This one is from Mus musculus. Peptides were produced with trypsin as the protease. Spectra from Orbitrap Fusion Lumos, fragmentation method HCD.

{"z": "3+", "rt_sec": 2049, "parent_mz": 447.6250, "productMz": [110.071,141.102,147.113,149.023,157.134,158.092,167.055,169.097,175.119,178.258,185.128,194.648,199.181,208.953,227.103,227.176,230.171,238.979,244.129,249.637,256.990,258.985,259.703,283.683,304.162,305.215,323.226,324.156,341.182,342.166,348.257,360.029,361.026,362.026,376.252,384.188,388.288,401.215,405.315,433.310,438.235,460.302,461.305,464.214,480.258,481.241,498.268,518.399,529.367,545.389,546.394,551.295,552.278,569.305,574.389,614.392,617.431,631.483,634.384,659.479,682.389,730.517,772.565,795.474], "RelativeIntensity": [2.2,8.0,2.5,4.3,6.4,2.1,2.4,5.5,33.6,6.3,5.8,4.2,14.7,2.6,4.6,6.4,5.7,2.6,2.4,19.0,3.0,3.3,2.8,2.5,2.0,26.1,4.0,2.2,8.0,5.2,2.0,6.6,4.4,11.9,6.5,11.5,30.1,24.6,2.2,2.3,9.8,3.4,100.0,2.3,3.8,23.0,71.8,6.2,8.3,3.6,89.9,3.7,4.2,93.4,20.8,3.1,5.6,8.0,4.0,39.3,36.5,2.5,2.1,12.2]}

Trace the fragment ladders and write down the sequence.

Precursor m/z 447.6250, charge 3+, neutral mass 1339.853 Da.

y series, reading in from the C-terminus, initial value water plus a proton (19.018):
y1 175.119: +156.101 = R
y2 304.162: +129.043 = E
y3 401.215: +97.053 = P
y4 498.268: +97.053 = P
y5 569.305: +71.037 = A
y6 682.389: +113.084 = L/I
y7 795.474: +113.085 = L/I
Final y -> MH+: 545.39 = possibly K(+304.21) + L/I

For the b series, read from the N-terminus and start from a proton (1.007):
b2 546.394: +545.387 = possibly K(+304.21) + L/I
b3 659.479: +113.085 = L/I
b4 772.565: +113.086 = L/I

Combined: [545.387 Da]LLAPPER. These steps give only the mass of each gap. Each L may be isoleucine.

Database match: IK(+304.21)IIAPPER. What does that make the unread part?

Gap 545.387 -> IK(+304.21) (545.386)
Peptide mass: 1339.851 Da (calculated).

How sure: 99%
Fragment annotation:
y5: 569.305
b2: 546.394
y4: 498.268
b3: 659.479
y6: 682.389
y1: 175.119
tag ion: 305.215
y3: 401.215
y4-NH3: 481.241
y4++: 249.637
internal II-CO: 199.181
y7: 795.474
y3-NH3: 384.188
b2-NH3: 529.367
a3: 631.483
internal AP-CO: 141.102
internal II: 227.176
internal IA-CO: 157.134
a2: 518.399
internal IA: 185.128
internal AP: 169.097
internal PE: 227.103
y5-NH3: 552.278
y4-H2O: 480.258
y5-H2O: 551.295
y8++: 614.392
internal K(+304.21)IIA: 730.517
internal PPE: 324.156
y1-NH3: 158.092
b4: 772.565
y2: 304.162